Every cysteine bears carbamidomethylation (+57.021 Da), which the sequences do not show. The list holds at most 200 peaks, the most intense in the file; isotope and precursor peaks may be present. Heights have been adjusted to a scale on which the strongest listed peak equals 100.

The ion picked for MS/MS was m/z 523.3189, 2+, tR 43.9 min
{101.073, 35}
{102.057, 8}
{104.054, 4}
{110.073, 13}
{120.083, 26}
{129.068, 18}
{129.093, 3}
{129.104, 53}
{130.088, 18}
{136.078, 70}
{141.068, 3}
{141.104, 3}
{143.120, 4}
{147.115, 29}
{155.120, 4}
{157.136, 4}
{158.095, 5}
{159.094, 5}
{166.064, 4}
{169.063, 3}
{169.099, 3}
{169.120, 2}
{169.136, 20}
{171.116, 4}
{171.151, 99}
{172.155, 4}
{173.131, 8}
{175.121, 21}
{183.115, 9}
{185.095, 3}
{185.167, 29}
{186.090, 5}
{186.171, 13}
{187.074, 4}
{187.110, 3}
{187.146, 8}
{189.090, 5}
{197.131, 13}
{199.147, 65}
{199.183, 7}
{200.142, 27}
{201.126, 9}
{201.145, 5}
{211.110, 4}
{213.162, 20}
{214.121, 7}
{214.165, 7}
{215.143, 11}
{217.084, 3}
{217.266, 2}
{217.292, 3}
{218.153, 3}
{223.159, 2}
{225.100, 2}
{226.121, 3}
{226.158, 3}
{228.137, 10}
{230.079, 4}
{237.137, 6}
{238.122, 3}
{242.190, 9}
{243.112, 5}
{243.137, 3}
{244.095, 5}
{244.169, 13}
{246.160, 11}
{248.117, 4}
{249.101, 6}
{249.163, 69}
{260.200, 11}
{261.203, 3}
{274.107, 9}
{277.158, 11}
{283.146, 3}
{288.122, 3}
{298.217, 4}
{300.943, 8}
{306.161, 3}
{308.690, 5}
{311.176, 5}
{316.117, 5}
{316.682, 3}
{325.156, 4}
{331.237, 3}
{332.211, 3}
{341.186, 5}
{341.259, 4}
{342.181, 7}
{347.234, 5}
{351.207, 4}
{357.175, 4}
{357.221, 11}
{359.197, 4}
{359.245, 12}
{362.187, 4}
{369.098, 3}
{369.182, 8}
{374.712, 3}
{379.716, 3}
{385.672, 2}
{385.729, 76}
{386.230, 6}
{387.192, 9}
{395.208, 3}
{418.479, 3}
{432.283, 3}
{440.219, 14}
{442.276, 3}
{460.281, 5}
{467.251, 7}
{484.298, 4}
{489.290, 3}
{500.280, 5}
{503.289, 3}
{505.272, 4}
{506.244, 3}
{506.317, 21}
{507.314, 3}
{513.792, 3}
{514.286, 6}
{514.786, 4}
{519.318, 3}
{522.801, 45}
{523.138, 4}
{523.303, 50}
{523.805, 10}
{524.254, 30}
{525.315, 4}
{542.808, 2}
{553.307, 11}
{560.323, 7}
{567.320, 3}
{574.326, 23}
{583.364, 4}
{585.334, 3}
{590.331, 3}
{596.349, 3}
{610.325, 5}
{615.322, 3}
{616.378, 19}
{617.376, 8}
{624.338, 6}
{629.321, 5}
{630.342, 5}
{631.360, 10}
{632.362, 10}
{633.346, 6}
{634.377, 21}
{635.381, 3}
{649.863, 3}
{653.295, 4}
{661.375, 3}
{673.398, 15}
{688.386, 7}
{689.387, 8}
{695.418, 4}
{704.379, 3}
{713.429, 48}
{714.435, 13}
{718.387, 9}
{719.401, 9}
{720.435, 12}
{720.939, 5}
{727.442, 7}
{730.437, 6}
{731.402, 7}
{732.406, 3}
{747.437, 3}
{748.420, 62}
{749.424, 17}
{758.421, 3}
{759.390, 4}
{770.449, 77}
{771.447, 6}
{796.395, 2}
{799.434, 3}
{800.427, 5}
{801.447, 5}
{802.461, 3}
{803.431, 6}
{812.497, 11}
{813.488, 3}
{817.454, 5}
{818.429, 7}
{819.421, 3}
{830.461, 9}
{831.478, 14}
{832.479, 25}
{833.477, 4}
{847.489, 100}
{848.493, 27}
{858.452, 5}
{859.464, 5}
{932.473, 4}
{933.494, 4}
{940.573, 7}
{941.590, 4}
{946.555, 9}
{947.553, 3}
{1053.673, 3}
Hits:
* VVVNQFIAR	0.99
Formula: C48H80N14O12
Monoisotopic mass: 1044.6080 Da
Precursor error: +14.6 ppm
Backbone bonds with an ion: 8 of 8
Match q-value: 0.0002
Protein: Glycosyl hydrolase family 28-related protein (RAK27_01570, A0AAW9JP36)
Organism: Carnobacterium maltaromaticum
Precursor neutral mass: 1044.623 Da
Fragment assignments: imm. Q 101.07, imm. F 120.08, y1-NH3 158.10, a2 171.15, a2 13C 172.16, y1 175.12, b2 199.15, y2 246.16, b3 298.22, int. VNQ 342.18, y3 359.25, y6^2+ 374.71, y4-NH3 489.29, y4 506.32, y5 634.38, y5 13C 635.38, y6 748.42, y6 13C 749.42, y7-NH3 830.46, y7 847.49, y7 13C 848.49, y8 946.56, y8 13C 947.55
Probable second peptide in the scan: GAGDTIIKVPPGTTIK (3+), giving b2 129.07, y1 147.12, b3 186.09, y2 260.20, y5 519.32, y6 616.38, y7 713.43, y8 812.50

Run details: The sample: material: bacterial cells; medium: meat simulation medium; time: exponential growth phase. Digested with trypsin. Mass spectrometer: Q Exactive HF-X. Fragmentation method: HCD.